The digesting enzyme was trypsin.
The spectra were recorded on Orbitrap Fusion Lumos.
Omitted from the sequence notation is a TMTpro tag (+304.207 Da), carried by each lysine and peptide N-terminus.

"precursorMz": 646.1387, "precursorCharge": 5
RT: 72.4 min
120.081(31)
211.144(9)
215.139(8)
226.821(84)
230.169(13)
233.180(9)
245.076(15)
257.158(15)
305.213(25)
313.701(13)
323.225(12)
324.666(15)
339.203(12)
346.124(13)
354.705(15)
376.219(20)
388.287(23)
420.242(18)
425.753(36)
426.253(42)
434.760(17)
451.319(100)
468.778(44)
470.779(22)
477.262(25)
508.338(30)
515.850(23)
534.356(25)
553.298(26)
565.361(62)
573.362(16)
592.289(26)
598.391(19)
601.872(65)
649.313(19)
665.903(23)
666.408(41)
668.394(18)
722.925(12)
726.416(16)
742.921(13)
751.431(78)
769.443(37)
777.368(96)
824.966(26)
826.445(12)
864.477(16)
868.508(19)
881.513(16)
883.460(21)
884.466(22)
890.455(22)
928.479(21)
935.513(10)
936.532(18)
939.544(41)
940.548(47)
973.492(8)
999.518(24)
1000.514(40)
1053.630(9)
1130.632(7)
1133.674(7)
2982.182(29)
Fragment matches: 451.319 [y1 +K], 598.391 [y2 +F], 515.850 [y3^2 +K], 573.362 [y4^2 +D], 601.872 [y5^2 +G], 665.903 [y6^2 +Q], 722.925 [y7^2 +N], 751.431 [y8^2 +G], 824.966 [y9^2 +F], 881.513 [y10^2 +L], 420.242 [b1 +N[Deamidated]], 477.262 [b2 +G], 592.289 [b3 +D], 649.313 [b4 +G], 777.368 [b5 +Q], 890.455 [b6 +I], 742.921 [y8-NH3^2], 973.492 [b7-H2O], 346.124 [internal TED], 120.081 [immonium F], 305.213 [tag ion]
Candidates:
#1 N[Deamidated]GDGQITTEDELFGNQGDKFK (99%)
Theoretical neutral mass: 3225.6611 Da; Intensity explained: 40%; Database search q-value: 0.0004; Protein: EF-hand domain-containing protein (Bd2723, Q6MJP7); Protein positions: 263-283; Order not fixed by the main ion series: T7-E11